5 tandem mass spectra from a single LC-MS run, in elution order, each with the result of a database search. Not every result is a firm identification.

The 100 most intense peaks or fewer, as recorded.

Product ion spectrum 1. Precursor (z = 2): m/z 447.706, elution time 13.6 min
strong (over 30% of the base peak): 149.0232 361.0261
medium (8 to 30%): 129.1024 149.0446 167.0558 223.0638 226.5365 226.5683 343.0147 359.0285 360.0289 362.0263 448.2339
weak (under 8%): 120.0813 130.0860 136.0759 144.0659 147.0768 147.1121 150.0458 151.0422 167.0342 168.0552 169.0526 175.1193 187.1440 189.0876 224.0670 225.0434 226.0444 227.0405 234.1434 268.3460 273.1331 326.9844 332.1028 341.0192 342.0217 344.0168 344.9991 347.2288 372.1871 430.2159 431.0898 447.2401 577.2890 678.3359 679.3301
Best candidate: DTTDDLSK
Confidence: 0.90
Runners-up: none
Formula: C35H59N9O18; Matched intensity: 7%; Source protein: NEDD8-activating enzyme E1 regulatory subunit (FOMPIDRAFT_62763, S8EB36)
Assignments:
* 147.1121 = y1
* 234.1434 = y2
* 347.2288 = y3
* 577.2890 = y5
* 678.3359 = y6
* 129.1024 = y1-H2O
* 130.0860 = y1-NH3
* 189.0876 = a2

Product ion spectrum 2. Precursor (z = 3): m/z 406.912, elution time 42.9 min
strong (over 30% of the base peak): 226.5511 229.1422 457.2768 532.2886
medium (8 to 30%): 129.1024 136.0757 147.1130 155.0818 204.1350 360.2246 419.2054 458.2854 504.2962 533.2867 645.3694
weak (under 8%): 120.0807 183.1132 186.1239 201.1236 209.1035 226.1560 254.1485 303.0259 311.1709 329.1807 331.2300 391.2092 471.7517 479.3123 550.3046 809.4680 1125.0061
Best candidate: EVAHILVPGVGK
Confidence: 0.90
Runners-up: none
Formula: C56H95N15O15; Matched intensity: 58%
Assignments:
* 147.1130 = y1
* 204.1350 = y2
* 360.2246 = y4
* 457.2768 = y5
* 229.1422 = y5++
* 550.3046 = b5
* 129.1024 = y1-H2O
* 186.1239 = y2-H2O
* 419.2054 = b4-H2O
* 532.2886 = b5-H2O
* 645.3694 = b6-H2O
* 201.1236 = a2
* 155.0818 = PG internal
* 209.1035 = AH internal
* 254.1485 = VPG internal
* 311.1709 = PGVG internal

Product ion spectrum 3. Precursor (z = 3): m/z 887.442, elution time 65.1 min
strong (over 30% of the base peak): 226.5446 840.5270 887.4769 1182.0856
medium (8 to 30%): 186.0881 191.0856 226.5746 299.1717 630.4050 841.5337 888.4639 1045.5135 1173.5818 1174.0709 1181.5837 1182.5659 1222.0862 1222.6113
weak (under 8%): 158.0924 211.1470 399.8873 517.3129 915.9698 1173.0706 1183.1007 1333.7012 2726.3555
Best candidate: NALPPVTTHNMADDNNDPILTQIR
Confidence: 0.60
Runners-up: none
Assignments:
* 517.3129 = y4
* 630.4050 = y5
* 840.5270 = y7
* 1181.5837 = y21++
* 186.0881 = b2
* 299.1717 = b3
* 1173.0706 = y21-NH3++
* 158.0924 = a2
* 841.5337 = y7 iso1
* 1173.5818 = y21-NH3++ iso1
* 1182.0856 = y21++ iso1

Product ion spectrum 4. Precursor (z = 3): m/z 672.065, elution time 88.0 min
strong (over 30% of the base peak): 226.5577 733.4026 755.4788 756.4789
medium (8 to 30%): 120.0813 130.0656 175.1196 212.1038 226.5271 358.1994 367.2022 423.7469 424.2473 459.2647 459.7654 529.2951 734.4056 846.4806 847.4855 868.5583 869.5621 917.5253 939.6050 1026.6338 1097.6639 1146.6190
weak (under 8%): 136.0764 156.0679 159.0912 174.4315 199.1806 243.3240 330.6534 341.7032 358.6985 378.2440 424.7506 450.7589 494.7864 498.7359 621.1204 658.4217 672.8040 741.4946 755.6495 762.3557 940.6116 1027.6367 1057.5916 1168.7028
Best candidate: RFATVSALAASALPSLVLAR
Confidence: 0.90
Runners-up: none
Formula: C91H156N26O25; Matched intensity: 72%
Assignments:
* 175.1196 = y1
* 658.4217 = y6
* 755.4788 = y7
* 378.2440 = y7++
* 868.5583 = y8
* 939.6050 = y9
* 1026.6338 = y10
* 1097.6639 = y11
* 1168.7028 = y12
* 733.4026 = b7
* 367.2022 = b7++
* 846.4806 = b8
* 423.7469 = b8++
* 917.5253 = b9
* 459.2647 = b9++
* 494.7864 = b10++
* 1146.6190 = b12
* 358.1994 = b7-H2O++
* 450.7589 = b9-NH3++
* 1057.5916 = b11-H2O
* 529.2951 = b11-H2O++
* 120.0813 = Imm-F
* 358.6985 = b7-H2O++ iso1
* 424.2473 = b8++ iso1
* 424.7506 = b8++ iso2
* 459.7654 = b9++ iso1
* 734.4056 = b7 iso1
* 756.4789 = y7 iso1
* 847.4855 = b8 iso1
* 869.5621 = y8 iso1
* 940.6116 = y9 iso1
* 1027.6367 = y10 iso1

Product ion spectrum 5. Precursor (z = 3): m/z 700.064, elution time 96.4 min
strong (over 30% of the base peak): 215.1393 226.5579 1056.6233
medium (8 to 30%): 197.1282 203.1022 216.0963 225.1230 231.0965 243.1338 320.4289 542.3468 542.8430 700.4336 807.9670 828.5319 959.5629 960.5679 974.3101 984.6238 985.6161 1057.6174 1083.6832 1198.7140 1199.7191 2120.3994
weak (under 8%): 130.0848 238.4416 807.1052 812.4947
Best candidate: ELEITNTVDVGVLLDKLAR
Confidence: 0.90
Runners-up: none
Formula: C92H160N24O31; Matched intensity: 33%; Source protein: Amidase domain-containing protein (FOMPIDRAFT_1045800, S8FTI5)
Assignments:
* 828.5319 = y7
* 984.6238 = y9
* 1083.6832 = y10
* 542.3468 = y10++
* 1198.7140 = y11
* 243.1338 = b2
* 225.1230 = b2-H2O
* 215.1393 = a2
* 1199.7191 = y11 iso1

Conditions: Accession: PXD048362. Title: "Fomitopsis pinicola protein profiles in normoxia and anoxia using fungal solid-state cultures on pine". The biological source of the sample is Fomitopsis pinicola. enzyme=trypsin. For these measurements the instrument was Orbitrap Exploris 480.